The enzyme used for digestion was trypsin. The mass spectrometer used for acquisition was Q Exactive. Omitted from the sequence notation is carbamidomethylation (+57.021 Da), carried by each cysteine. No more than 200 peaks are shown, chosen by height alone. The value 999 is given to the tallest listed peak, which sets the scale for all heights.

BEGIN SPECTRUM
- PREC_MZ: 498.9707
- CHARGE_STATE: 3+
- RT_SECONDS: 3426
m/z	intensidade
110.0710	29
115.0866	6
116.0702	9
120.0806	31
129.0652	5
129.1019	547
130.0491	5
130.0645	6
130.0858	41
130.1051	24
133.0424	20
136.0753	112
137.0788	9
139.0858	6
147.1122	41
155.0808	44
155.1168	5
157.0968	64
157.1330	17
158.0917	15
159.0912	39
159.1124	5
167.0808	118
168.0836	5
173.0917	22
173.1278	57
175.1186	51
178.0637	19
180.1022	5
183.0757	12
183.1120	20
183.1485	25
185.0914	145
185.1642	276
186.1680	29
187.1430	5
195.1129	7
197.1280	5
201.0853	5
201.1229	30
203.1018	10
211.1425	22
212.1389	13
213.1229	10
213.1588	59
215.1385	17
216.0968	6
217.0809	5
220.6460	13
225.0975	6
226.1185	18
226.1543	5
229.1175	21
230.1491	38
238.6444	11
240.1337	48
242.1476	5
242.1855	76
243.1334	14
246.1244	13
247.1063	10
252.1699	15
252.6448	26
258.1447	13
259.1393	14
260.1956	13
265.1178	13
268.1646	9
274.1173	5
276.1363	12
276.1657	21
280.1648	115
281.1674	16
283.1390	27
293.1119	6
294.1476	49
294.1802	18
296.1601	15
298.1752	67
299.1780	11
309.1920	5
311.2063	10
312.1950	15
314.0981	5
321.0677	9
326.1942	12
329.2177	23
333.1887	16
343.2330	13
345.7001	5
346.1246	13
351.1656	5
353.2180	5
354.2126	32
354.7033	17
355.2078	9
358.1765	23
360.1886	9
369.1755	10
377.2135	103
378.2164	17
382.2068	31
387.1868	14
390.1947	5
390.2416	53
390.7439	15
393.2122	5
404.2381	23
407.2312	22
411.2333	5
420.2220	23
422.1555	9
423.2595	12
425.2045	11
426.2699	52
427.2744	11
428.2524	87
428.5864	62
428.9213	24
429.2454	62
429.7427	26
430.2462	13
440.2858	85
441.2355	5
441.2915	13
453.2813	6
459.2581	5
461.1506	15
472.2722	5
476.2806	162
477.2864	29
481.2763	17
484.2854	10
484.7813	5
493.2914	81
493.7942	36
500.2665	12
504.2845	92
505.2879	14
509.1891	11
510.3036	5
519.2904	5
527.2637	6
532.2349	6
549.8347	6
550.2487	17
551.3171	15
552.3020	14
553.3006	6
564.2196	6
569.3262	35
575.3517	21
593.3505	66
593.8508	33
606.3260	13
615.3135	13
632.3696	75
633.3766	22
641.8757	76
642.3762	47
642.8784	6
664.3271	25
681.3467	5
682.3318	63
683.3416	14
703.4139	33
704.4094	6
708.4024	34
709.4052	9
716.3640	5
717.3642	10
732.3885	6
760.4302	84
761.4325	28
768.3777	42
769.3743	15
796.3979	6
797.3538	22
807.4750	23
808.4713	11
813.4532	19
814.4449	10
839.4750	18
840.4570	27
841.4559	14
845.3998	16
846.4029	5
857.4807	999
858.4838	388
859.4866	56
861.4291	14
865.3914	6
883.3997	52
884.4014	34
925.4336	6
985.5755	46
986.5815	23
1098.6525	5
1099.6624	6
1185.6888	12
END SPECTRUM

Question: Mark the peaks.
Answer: 175.1186 y1, 276.1657 y2, 377.2135 y3, 476.2806 y4, 238.6444 y4 2+, 575.3517 y5, 632.3696 y6, 703.4139 y7, 760.4302 y8, 857.4807 y9, 429.2454 y9 2+, 985.5755 y10, 493.2914 y10 2+, 1098.6525 y11, 549.8347 y11 2+, 1185.6888 y12, 593.3505 y12 2+, 641.8757 y13 2+, 428.2524 y13 3+, 213.1588 b2, 158.0917 y1-NH3, 259.1393 y2-NH3, 360.1886 y3-NH3, 180.1022 y3-H2O 2+, 459.2581 y4-NH3, 839.4750 y9-H2O, 840.4570 y9-NH3, 484.2854 y10-H2O 2+, 185.1642 a2, 129.0652 internal-GA, 129.1019 internal-GV-CO, 155.0808 internal-PG, 157.0968 internal-GV, 167.0808 internal-PS-H2O, 173.1278 internal-SL-CO, 183.1120 internal-SL-H2O, 185.0914 internal-PS, 197.1280 internal-VP, 201.1229 internal-SL, 203.1018 internal-TT, 226.1185 internal-PGA, 226.1543 internal-KP, 242.1855 internal-LK, 280.1648 internal-PSL-H2O, 283.1390 internal-PGAG, 298.1752 internal-PSL, 311.2063 internal-SLK-H2O, 329.2177 internal-SLK, 354.2126 internal-KPGA, 382.2068 internal-PGAGV, 426.2699 internal-PSLK, 481.2763 internal-PGAGVV, 168.0836 internal-PS-H2O isotope, 186.1680 a2 isotope, 281.1674 internal-PSL-H2O isotope, 299.1780 internal-PSL isotope, 378.2164 y3 isotope, 427.2744 internal-PSLK isotope, 428.5864 y13 3+ isotope, 428.9213 y13 3+ 2nd isotope, 429.7427 y9 2+ isotope, 430.2462 y9 2+ 2nd isotope, 477.2864 y4 isotope, 493.7942 y10 2+ isotope, 593.8508 y12 2+ isotope, 633.3766 y6 isotope, 642.3762 y13 2+ isotope, 642.8784 y13 2+ 2nd isotope, 761.4325 y8 isotope, 841.4559 y9-NH3 isotope, 858.4838 y9 isotope, 859.4866 y9 2nd isotope, 986.5815 y10 isotope, 1099.6624 y11 isotope

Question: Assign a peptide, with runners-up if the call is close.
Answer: {"IVPSLKPGAGVVTTR": "firm, 99%"}